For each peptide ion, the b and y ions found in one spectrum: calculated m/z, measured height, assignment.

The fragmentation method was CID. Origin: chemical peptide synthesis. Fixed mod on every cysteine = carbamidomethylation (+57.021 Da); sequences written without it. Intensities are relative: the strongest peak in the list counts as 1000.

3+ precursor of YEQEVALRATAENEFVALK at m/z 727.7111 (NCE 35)
	260.197 22 (y2)
	289.189 6 (y5^2)
	293.113 112 (b2)
	331.234 60 (y3)
	421.172 58 (b3)
	430.302 26 (y4)
	475.253 27 (y8^2)
	495.256 116 (b8^2)
	530.775 111 (b9^2)
	550.214 94 (b4)
	561.295 41 (y10^2)
	577.371 136 (y5)
	581.299 186 (b10^2)
	596.814 81 (y11^2)
	616.817 97 (b11^2)
	649.283 186 (b5)
	674.865 254 (y12^2)
	681.338 104 (b12^2)
	706.413 550 (y6)
	720.320 106 (b6)
	731.407 24 (y13^2)
	738.360 42 (b13^2)
	766.925 584 (y14^2)
	802.881 89 (b14^2)
	816.459 279 (y15^2)
	820.456 203 (y7)
	833.404 126 (b7)
	876.415 120 (b15^2)
	880.981 496 (y16^2)
	925.950 101 (b16^2)
	945.010 1000 (y17^2)
	949.499 190 (y8)
	961.468 118 (b17^2)
	989.505 90 (b8)
	1009.531 179 (y18^2)
	1018.010 146 (b18^2)
	1020.536 178 (y9)
	1060.542 27 (b9)
	1121.584 38 (y10)
	1161.590 30 (b10)
	1192.621 57 (y11)
	1232.627 26 (b11)
	1348.722 3 (y12)
	1361.670 9 (b12)
	1475.713 3 (b13)

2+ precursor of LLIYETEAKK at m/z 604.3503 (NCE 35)
	227.175 373 (b2)
	275.208 13 (y2)
	340.259 127 (b3)
	346.245 65 (y3)
	353.193 1 (y6^2)
	434.724 31 (y7^2)
	475.287 90 (y4)
	491.266 1000 (y8^2)
	503.323 39 (b4)
	531.297 6 (b9^2)
	547.808 265 (y9^2)
	576.335 277 (y5)
	632.365 29 (b5)
	705.378 298 (y6)
	733.413 9 (b6)
	862.456 46 (b7)
	868.441 981 (y7)
	933.493 65 (b8)
	981.525 735 (y8)
	1061.588 45 (b9)
	1094.609 22 (y9)

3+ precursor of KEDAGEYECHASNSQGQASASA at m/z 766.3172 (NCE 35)
	248.124 18 (y3)
	251.119 2 (b5^2)
	258.145 5 (b2)
	335.156 29 (y4)
	373.172 13 (b3)
	397.172 7 (b7^2)
	406.193 40 (y5)
	444.209 11 (b4)
	501.230 4 (b5)
	534.252 15 (y6)
	541.708 27 (b9^2)
	591.273 70 (y7)
	608.271 18 (y13^2)
	610.238 30 (b10^2)
	630.273 25 (b6)
	645.756 52 (b11^2)
	688.286 44 (y14^2)
	689.272 127 (b12^2)
	719.332 63 (y8)
	746.294 161 (b13^2)
	752.808 25 (y15^2)
	789.810 47 (b14^2)
	793.336 16 (b7)
	806.364 32 (y9)
	834.339 21 (y16^2)
	853.839 305 (b15^2)
	882.350 69 (b16^2)
	920.407 17 (y10)
	922.379 35 (b8)
	927.371 14 (y18^2)
	946.379 439 (b17^2)
	981.898 691 (b18^2)
	1007.439 15 (y11)
	1020.403 15 (y20^2)
	1025.414 427 (b19^2)
	1060.932 1000 (b20^2)
	1078.476 5 (y12)
	1082.410 24 (b9)
	1084.925 11 (y21^2)
	1104.448 39 (b21^2)
	1215.535 3 (y13)
	1219.468 15 (b10)
	1290.505 5 (b11)
	1375.566 1 (y14)
	1377.538 1 (b12)
	1491.580 1 (b13)
	1578.613 1 (b14)
	1763.693 1 (b16)

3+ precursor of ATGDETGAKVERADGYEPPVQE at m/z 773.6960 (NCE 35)
	230.114 1 (b3)
	276.119 31 (y2)
	345.140 2 (b4)
	375.187 2 (y3)
	416.196 1 (b9^2)
	465.730 1 (b10^2)
	472.240 10 (y4)
	474.183 5 (b5)
	530.251 1 (b11^2)
	569.293 249 (y5)
	575.231 4 (b6)
	608.302 11 (b12^2)
	630.796 2 (y11^2)
	632.252 2 (b7)
	695.318 3 (y12^2)
	698.336 10 (y6)
	701.334 29 (b14^2)
	703.289 6 (b8)
	729.845 7 (b15^2)
	744.852 5 (y13^2)
	808.899 6 (y14^2)
	811.376 53 (b16^2)
	831.384 4 (b9)
	844.418 4 (y15^2)
	861.399 4 (y7)
	872.929 11 (y16^2)
	875.898 1000 (b17^2)
	918.420 7 (y8)
	923.453 11 (y17^2)
	924.424 51 (b18^2)
	930.453 4 (b10)
	972.950 19 (b19^2)
	987.974 7 (y18^2)
	1022.485 996 (b20^2)
	1033.447 7 (y9)
	1045.487 5 (y19^2)
	1059.495 2 (b11)
	1073.998 43 (y20^2)
	1086.514 346 (b21^2)
	1104.484 2 (y10)
	1124.522 1 (y21^2)
	1215.596 1 (b12)
	1260.585 1 (y11)
	1286.634 1 (b13)
	1401.661 3 (b14)
	1621.745 1 (b16)
	1750.788 1 (b17)

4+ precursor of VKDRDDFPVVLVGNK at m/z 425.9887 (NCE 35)
	131.081 1 (y2^2)
	147.113 6 (y1)
	167.104 1 (b4^3)
	172.102 1 (b3^2)
	205.447 1 (b5^3)
	209.126 73 (y4^2)
	228.171 1 (b2)
	243.789 2 (b6^3)
	261.156 23 (y2)
	265.668 306 (y5^2)
	307.666 2 (b5^2)
	315.203 94 (y6^2)
	318.177 477 (y3)
	325.163 40 (b8^3)
	358.186 45 (b9^3)
	365.180 3 (b6^2)
	391.208 159 (b10^3)
	417.246 495 (y4)
	438.714 50 (b7^2)
	453.586 1 (y12^3)
	461.926 595 (b12^3)
	480.933 18 (b13^3)
	486.797 3 (y9^2)
	487.241 137 (b8^2)
	491.928 1 (y13^3)
	499.299 1 (b4)
	530.330 397 (y5)
	534.626 2 (y14^3)
	536.775 700 (b9^2)
	586.309 1000 (b10^2)
	614.326 2 (b5)
	629.398 76 (y6)
	642.851 845 (b11^2)
	692.385 2 (b12^2)
	720.896 1 (b13^2)
	729.353 1 (b6)
	737.388 1 (y13^2)
	825.519 1 (y8)
	876.421 1 (b7)
	1072.542 1 (b9)
	1171.611 1 (b10)

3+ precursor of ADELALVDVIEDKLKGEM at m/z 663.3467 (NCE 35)
	187.071 10 (b2)
	279.101 3 (y2)
	289.154 1 (y5^2)
	316.114 86 (b3)
	336.122 5 (y3)
	353.202 8 (y6^2)
	429.198 111 (b4)
	464.217 13 (y4)
	500.235 113 (b5)
	531.779 16 (y9^2)
	577.301 15 (y5)
	581.313 46 (y10^2)
	613.319 108 (b6)
	705.396 19 (y6)
	706.369 25 (b13^2)
	712.388 45 (b7)
	744.903 655 (y13^2)
	762.911 16 (b14^2)
	820.423 6 (y7)
	826.959 7 (b15^2)
	827.415 12 (b8)
	836.963 395 (y15^2)
	855.470 7 (b16^2)
	901.484 1000 (y16^2)
	919.991 25 (b17^2)
	926.483 6 (b9)
	949.466 8 (y8)
	958.998 106 (y17^2)
	1039.567 16 (b10)
	1062.550 5 (y9)
	1161.618 3 (y10)
	1168.610 2 (b11)
	1276.645 1 (y11)
	1283.637 1 (b12)
	1411.731 1 (b13)
	1524.816 1 (b14)

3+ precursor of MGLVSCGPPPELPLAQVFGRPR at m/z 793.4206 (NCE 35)
	243.151 2 (y4^2)
	302.153 78 (b3)
	316.685 1 (y5^2)
	366.219 6 (y6^2)
	401.222 50 (b4)
	428.273 1 (y3)
	430.248 4 (y7^2)
	485.294 4 (y4)
	488.254 20 (b5)
	522.309 10 (y9^2)
	570.835 16 (y10^2)
	627.378 34 (y11^2)
	632.363 18 (y5)
	648.284 69 (b6)
	691.899 7 (y12^2)
	705.306 103 (b7)
	740.425 20 (y13^2)
	788.952 1 (y14^2)
	837.478 1000 (y15^2)
	859.490 1 (y7)
	865.989 951 (y16^2)
	899.411 3 (b9)
	946.004 503 (y17^2)
	1095.596 3 (y20^2)
	1124.107 5 (y21^2)
	1125.507 13 (b11)
	1238.591 5 (b12)
	1253.748 3 (y11)
	1382.790 1 (y12)
	1448.728 1 (b14)
	1893.960 1 (b18)

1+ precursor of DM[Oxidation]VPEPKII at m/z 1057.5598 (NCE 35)
	362.138 44 (b3)
	373.281 5 (y3)
	459.191 6 (b4)
	470.334 626 (y4)
	588.233 73 (b5)
	599.376 5 (y5)
	685.286 8 (b6)
	696.429 1000 (y6)
	795.497 110 (y7)
	813.381 106 (b7)
	926.465 698 (b8)
	942.533 733 (y8)

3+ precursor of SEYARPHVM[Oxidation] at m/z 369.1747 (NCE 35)
	166.053 19 (y1)
	217.082 143 (b2)
	250.120 1 (y4^2)
	265.122 22 (y2)
	304.145 7 (b5^2)
	328.171 11 (y5^2)
	363.689 30 (y6^2)
	380.145 3 (b3)
	402.181 1 (y3)
	421.201 28 (b7^2)
	445.221 1000 (y7^2)
	451.182 2 (b4)
	470.735 25 (b8^2)
	499.233 16 (y4)
	509.742 119 (y8^2)
	607.283 1 (b5)
	655.334 2 (y5)
	704.336 1 (b6)
	726.372 2 (y6)
	841.395 1 (b7)

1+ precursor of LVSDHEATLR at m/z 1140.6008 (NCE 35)
	389.251 13 (y3)
	460.288 90 (y4)
	552.278 27 (b5)
	589.330 10 (y5)
	681.320 45 (b6)
	726.389 1000 (y6)
	752.357 38 (b7)
	841.416 11 (y7)
	853.405 69 (b8)
	928.448 8 (y8)
	966.489 134 (b9)
	1027.517 12 (y9)

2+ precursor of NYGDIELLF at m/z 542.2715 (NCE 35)
	166.086 308 (y1)
	278.114 4 (b2)
	279.170 320 (y2)
	335.135 7 (b3)
	392.254 13 (y3)
	450.162 255 (b4)
	563.246 13 (b5)
	634.381 10 (y5)
	692.289 16 (b6)
	749.408 10 (y6)
	805.373 827 (b7)
	806.429 299 (y7)
	918.457 1000 (b8)
	969.493 6 (y8)

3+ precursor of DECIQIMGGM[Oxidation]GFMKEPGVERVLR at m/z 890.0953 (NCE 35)
	272.190 12 (y4^2)
	288.203 6 (y2)
	386.245 13 (y6^2)
	387.271 42 (y3)
	405.107 194 (b3)
	414.756 15 (y7^2)
	463.283 334 (y8^2)
	518.192 61 (b4)
	527.804 44 (y9^2)
	543.373 32 (y4)
	591.851 35 (y10^2)
	646.250 50 (b5)
	657.372 71 (y11^2)
	672.415 20 (y5)
	759.334 227 (b6)
	759.417 227 (y13^2)
	771.484 41 (y6)
	807.843 9 (b14^2)
	828.505 85 (y7)
	832.934 172 (y14^2)
	861.445 196 (y15^2)
	872.364 182 (b15^2)
	925.558 132 (y8)
	947.396 68 (b8)
	949.401 11 (b17^2)
	955.476 1000 (y17^2)
	998.935 18 (b18^2)
	1004.418 61 (b9)
	1012.018 634 (y18^2)
	1054.600 44 (y9)
	1063.457 13 (b19^2)
	1076.047 728 (y19^2)
	1132.589 248 (y20^2)
	1141.507 18 (b20^2)
	1151.453 18 (b10)
	1182.695 17 (y10)
	1191.042 30 (b21^2)
	1208.474 15 (b11)
	1212.605 114 (y21^2)
	1247.583 51 (b22^2)
	1277.126 13 (y22^2)
	1313.736 8 (y11)
	1355.543 7 (b12)
	1460.804 2 (y12)
	1486.583 4 (b13)
	1517.826 1 (y13)
	1614.678 4 (b14)
	1743.721 38 (b15)